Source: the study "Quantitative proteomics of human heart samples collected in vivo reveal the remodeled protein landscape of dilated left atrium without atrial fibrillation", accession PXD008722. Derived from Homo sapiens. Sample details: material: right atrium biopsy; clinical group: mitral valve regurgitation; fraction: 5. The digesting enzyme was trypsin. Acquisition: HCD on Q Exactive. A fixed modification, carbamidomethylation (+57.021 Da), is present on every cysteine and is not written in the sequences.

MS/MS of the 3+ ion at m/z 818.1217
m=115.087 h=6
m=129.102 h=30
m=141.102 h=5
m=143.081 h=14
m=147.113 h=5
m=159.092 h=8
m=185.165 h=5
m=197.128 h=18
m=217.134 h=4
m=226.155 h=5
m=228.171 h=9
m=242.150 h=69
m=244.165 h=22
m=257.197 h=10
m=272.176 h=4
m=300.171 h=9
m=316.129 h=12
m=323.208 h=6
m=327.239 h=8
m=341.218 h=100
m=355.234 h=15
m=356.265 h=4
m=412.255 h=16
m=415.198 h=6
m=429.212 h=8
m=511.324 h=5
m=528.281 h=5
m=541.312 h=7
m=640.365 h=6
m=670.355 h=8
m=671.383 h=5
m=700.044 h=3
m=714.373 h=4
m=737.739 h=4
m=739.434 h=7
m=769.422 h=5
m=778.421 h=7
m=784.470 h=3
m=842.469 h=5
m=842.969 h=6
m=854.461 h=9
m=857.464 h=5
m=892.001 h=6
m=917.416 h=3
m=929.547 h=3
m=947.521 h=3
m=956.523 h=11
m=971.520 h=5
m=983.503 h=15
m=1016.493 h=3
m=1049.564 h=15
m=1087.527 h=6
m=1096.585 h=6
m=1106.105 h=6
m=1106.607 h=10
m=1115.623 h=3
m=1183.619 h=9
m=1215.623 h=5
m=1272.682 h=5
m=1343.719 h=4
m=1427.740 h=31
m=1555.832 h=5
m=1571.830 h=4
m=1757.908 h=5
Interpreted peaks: [(147.113, "y1"), (244.165, "y2"), (341.218, "y3"), (412.255, "y4"), (511.324, "y5"), (640.365, "y6"), (739.434, "y7"), (854.461, "y8"), (983.503, "y9"), (1096.585, "y10"), (1183.619, "y11"), (1427.740, "y13"), (714.373, "y13^2"), (1555.832, "y14"), (778.421, "y14^2"), (842.469, "y15^2"), (892.001, "y16^2"), (956.523, "y17^2"), (1049.564, "y18^2"), (1106.105, "y19^2"), (737.739, "y19^3"), (143.081, "b2"), (242.150, "b3"), (355.234, "b4"), (541.312, "b5"), (670.355, "b6"), (769.422, "b7"), (857.464, "b15^2"), (971.520, "b17^2"), (129.102, "y1-H2O"), (226.155, "y2-H2O"), (323.208, "y3-H2O"), (947.521, "y17-H2O^2"), (115.087, "a2"), (327.239, "a4"), (228.171, "internal VK"), (257.197, "internal KK"), (272.176, "internal LW-CO"), (300.171, "internal LW"), (316.129, "internal WE"), (356.265, "internal VKK"), (415.198, "internal WEV"), (429.212, "internal LWE"), (528.281, "internal VLWE"), (159.092, "immonium W"), (842.969, "y15^2 13C"), (1106.607, "y19^2 13C")]
ID: AAVLWEVKKPFSIEDVEVAPPK (confidence 0.99)
PTMs: none
Precursor mass error: +0.8 ppm
Explained intensity: 87%
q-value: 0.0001
Species: Homo sapiens
Residues the ladder does not order: P10-F11